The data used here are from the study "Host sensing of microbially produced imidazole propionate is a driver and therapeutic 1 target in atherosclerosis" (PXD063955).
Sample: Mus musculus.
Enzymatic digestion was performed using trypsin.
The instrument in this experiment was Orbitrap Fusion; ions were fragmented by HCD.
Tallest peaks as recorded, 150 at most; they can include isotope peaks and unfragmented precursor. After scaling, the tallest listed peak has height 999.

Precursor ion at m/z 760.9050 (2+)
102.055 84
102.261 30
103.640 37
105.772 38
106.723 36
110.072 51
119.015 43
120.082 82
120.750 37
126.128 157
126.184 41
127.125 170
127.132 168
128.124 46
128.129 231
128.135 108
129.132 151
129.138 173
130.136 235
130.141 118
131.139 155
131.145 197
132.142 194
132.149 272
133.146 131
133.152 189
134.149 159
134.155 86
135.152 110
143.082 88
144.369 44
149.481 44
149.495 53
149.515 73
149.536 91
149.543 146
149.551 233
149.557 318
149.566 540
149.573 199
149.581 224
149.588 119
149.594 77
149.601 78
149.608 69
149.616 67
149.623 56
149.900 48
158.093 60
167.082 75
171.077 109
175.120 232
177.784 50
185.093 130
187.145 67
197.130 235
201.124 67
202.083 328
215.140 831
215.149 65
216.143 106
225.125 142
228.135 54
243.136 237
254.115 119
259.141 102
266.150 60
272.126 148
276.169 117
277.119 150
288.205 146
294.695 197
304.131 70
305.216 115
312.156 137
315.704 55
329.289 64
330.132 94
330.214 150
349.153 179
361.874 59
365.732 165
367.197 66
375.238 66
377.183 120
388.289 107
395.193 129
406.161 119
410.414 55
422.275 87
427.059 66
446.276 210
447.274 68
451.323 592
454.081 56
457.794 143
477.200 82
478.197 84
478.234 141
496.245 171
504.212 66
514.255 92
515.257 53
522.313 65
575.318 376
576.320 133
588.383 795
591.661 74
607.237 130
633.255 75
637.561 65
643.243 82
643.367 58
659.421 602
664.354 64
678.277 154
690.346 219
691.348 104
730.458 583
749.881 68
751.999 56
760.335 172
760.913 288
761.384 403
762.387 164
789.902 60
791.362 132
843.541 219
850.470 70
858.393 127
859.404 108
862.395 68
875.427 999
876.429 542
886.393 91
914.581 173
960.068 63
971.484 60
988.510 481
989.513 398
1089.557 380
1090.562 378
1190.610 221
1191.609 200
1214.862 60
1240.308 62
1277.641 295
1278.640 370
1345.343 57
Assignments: E immonium (102.055), H immonium (110.072), F immonium (120.082), reporter (126.128), reporter (127.125), reporter (127.132), reporter (128.124), reporter (128.129), reporter (128.135), reporter (129.132), reporter (129.138), reporter (130.136), reporter (130.141), reporter (131.139), reporter (131.145), reporter (132.142), reporter (132.149), reporter (133.146), reporter (133.152), reporter (134.149), reporter (134.155), reporter (135.152), b2 (202.083), tag ion (305.216), int. EEA (330.132), b3 (349.153), int. FEE (406.161), y5^2 (422.275), y1 (451.323), y6^2 (457.794), int. FEEA (477.200), b4 (478.197), y7^2 (522.313), y2 (588.383), b5 (607.237), y3 (659.421), b6 (678.277), y4 (730.458), precursor^2 (760.913), b7 (791.362), y5 (843.541), b8 (862.395), y6 (914.581)
Suggested sequence: SNFEEALAAHK[TMTpro]
Certainty: 99%
Also possible: none
Elemental formula: C61[13C]7H106N16[15N]2O21 | Calculated monoisotopic mass: 1519.7955 Da | Matched intensity: 35% | Bond coverage: 9 of 10 | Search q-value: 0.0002 | From protein: Protein disulfide-isomerase (P4hb, P09103) | Position in protein: 34-44 | Taxon: Mus musculus | Order taken from the database: S1-N2